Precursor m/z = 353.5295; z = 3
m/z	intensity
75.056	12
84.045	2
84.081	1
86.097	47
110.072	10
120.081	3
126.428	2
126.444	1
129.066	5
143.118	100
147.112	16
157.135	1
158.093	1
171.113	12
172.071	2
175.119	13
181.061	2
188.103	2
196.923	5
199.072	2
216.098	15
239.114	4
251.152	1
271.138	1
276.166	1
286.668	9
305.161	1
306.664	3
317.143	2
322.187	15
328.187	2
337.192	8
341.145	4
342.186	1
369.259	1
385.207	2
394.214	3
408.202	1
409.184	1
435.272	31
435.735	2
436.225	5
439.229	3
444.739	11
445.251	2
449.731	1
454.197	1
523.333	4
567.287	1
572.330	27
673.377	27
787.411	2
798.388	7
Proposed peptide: GITNTHLFR
Reliability: very high
PTMs: none; Precursor error: -0.2 ppm; Intensity explained: 80%; Protein: Matrin-type domain-containing protein (SMACR_03936, A0A8S9A477); Location: 439-447; Protein's organism: Sordaria macrospora; Termini: one end was not made by the enzyme
Identified fragments:
mz,ion
175.119,y1
322.187,y2
435.272,y3
572.330,y4
286.668,y4^2+
673.377,y5
337.192,y5^2+
394.214,y6^2+
444.739,y7^2+
171.113,b2
158.093,y1-NH3
305.161,y2-NH3
328.187,y5-H2O^2+
385.207,y6-H2O^2+
435.735,y7-H2O^2+
436.225,y7-NH3^2+
143.118,a2
188.103,TN-CO internal
216.098,TN internal
239.114,TH internal
251.152,HL internal
317.143,TNT internal
86.097,imm. L/I
110.072,imm. H
120.081,imm. F

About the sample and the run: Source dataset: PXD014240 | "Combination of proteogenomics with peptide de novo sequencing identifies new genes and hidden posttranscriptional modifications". The sample analysed here came from Sordaria macrospora. Enzymatic digestion was performed using trypsin.